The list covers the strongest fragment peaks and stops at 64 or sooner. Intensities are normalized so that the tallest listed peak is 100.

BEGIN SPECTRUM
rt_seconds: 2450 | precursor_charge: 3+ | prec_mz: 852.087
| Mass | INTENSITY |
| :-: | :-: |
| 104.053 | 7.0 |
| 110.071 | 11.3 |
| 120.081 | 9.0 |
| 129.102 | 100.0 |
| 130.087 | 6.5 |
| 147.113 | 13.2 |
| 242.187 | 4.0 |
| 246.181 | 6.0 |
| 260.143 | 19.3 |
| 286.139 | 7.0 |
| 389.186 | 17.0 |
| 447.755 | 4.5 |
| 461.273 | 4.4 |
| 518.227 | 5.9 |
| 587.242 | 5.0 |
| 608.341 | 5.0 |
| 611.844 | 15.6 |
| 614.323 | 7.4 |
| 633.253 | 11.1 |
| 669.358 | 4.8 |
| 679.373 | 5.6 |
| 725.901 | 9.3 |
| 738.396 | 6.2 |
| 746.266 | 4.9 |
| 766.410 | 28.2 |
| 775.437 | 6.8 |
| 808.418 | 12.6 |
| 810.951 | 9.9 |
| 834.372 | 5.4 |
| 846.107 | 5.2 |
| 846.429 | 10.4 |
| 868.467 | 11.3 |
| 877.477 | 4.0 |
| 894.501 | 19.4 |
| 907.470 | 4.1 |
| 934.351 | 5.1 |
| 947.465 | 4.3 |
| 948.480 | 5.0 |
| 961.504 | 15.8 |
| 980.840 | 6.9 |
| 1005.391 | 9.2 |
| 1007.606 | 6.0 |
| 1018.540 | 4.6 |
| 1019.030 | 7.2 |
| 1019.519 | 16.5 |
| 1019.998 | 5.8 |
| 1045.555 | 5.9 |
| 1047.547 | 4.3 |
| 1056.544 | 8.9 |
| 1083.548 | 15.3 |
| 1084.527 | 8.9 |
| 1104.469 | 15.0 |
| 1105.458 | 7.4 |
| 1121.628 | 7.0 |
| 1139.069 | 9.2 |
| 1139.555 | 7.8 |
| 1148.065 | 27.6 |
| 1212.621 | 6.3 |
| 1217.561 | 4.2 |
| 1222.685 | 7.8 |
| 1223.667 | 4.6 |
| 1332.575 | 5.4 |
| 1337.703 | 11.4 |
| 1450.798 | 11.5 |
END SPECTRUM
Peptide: MKEEDWDAVLDTNLKSAFNTVK
P(correct): 0.99
Next best: none found
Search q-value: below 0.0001 | Protein's organism: Akkermansia muciniphila | Measured neutral mass: 2553.239 Da
Peak labels: 104.053 -> imm(M), 120.081 -> imm(F), 129.102 -> y1-H2O, 130.087 -> y1-NH3, 147.113 -> y1, 242.187 -> int. LK, 246.181 -> y2, 260.143 -> b2, 286.139 -> int. DAV, 389.186 -> b3, 447.755 -> y8 2+, 461.273 -> y4, 518.227 -> b4, 608.341 -> y5, 611.844 -> y11 2+, 633.253 -> b5, 669.358 -> y12 2+, 679.373 -> y6, 725.901 -> y13 2+, 766.410 -> y7, 775.437 -> y14 2+, 810.951 -> y15 2+, 868.467 -> y16 2+, 877.477 -> y8-NH3, 894.501 -> y8, 934.351 -> b7, 961.504 -> y17 2+, 1005.391 -> b8, 1007.606 -> y9, 1019.030 -> y18 2+, 1083.548 -> y19 2+, 1104.469 -> b9, 1121.628 -> y10, 1139.069 -> y20-H2O 2+, 1139.555 -> y20-NH3 2+, 1148.065 -> y20 2+, 1217.561 -> b10, 1222.685 -> y11, 1332.575 -> b11, 1337.703 -> y12, 1450.798 -> y13

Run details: The sample is from Akkermansia muciniphila ATCC BAA-835. Sample details: strain: MucT (ATCC BAA-835); material: cells; medium: basal medium; treatment: vehicle control; time: 12 h. Proteolysis was carried out with trypsin. How were the spectra acquired? On Orbitrap Exploris 480, using HCD.